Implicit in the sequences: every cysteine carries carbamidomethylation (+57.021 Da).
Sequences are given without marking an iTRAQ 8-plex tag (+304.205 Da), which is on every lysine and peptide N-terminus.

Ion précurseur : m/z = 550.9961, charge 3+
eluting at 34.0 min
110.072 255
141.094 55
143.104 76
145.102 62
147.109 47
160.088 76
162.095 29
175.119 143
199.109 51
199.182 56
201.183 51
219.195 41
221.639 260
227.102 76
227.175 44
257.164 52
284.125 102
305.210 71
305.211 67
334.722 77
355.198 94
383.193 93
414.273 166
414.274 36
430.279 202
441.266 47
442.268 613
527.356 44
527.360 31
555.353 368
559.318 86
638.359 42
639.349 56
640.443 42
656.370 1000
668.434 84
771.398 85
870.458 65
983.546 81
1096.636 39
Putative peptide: HLLLVDPEGVVR [99%]
Mods: only the fixed ones
Chemical formula: C68[13C]7H127N20[15N]O20
Calculated monoisotopic mass: 1649.9771 Da
Explained intensity: 84%
Neutral mass: 1649.966 Da
Order taken from the database: G9-V11
Assigned peaks:
ion	m/z
y1	175.12
y4	430.28
y5	559.32
y6	656.37
y7	771.40
y8	870.46
y9	983.55
y10	1096.64
b1	442.27
b1(2+)	221.64
b2	555.35
b3	668.43
b3(2+)	334.72
y2-NH3	257.16
y6-H2O	638.36
y6-NH3	639.35
a1	414.27
a2	527.36
a3	640.44
int PE-CO	199.11
int LL-CO	199.18
int PE	227.10
int LL	227.18
int PEG	284.13
int PEGV	383.19
int LLVD	441.27
H immonium	110.07
whole tag	305.21

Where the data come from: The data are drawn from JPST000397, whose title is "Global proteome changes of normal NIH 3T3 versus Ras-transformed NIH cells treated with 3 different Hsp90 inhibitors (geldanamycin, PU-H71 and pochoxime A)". The sample originates from Mus musculus. Recorded for this sample: material: cultured fibroblast cells; time: 24 h treatment; medium: DMEM with 10% fetal bovine serum; mixed in run: normal NIH-3T3 and Ras-transformed NIH-3T3 cells treated with vehicle (DMSO), geldanamycin, PU-H71 or pochoxime A. The digestion used trypsin. MS used: TripleTOF 5600.